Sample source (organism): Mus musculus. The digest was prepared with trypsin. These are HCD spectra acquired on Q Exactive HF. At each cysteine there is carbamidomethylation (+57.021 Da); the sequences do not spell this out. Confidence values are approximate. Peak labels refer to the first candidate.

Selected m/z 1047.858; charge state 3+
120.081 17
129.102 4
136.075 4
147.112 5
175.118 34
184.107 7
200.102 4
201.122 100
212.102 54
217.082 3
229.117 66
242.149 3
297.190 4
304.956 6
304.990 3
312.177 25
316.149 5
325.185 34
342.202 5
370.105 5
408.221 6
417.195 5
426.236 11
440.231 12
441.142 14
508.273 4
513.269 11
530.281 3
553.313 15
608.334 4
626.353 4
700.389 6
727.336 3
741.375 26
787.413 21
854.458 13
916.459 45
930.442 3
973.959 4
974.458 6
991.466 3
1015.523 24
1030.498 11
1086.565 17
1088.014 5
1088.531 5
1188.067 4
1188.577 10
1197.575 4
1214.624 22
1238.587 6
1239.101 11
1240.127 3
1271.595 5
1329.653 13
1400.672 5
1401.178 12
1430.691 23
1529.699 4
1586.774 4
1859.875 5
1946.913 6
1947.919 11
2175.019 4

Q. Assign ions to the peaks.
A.
120.08	imm(F)
175.12	y1
184.11	int PN-CO
200.10	int QA
201.12	a2
212.10	int PN
217.08	int TD
229.12	b2
242.15	int LQ
312.18	y2
316.15	int SLD
325.19	int LPN
342.20	b3
417.20	int TSLD
426.24	int PNLT
440.23	y3
508.27	y8++
553.31	y4
700.39	y5
787.41	y6
854.46	b8
916.46	y7
930.44	y17++
973.96	y18++
974.46	y18++ isotope
1015.52	y8
1030.50	y19++
1086.57	y9
1088.01	y20++
1188.07	y22++
1188.58	y22++ isotope
1214.62	y10
1238.59	y23++
1329.65	y11
1400.67	y26++
1401.18	y26++ isotope
1430.69	y12
1859.88	y17
1946.91	y18
1947.92	y18 isotope
2175.02	y20

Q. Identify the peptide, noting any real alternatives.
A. DILPNLTSLDISGGTDVTDQAVESFLQHR
Certainty: high
Lower-ranked matches: none

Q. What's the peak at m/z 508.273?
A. The annotation at m/z 508.273 is y8++, which stands for the last 8 residues (VESFLQHR), charge 2+.

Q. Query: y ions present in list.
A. y1, y2, y3, y4, y5, y6, y7, y8, y9, y10, y11, y12, y17, y18, y19, y20, y22, y23 and y26.

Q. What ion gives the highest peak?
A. m/z 201.122 is a2: the first 2 residues (DI), charge 1+, minus CO.

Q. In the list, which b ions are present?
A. b2, b3 and b8.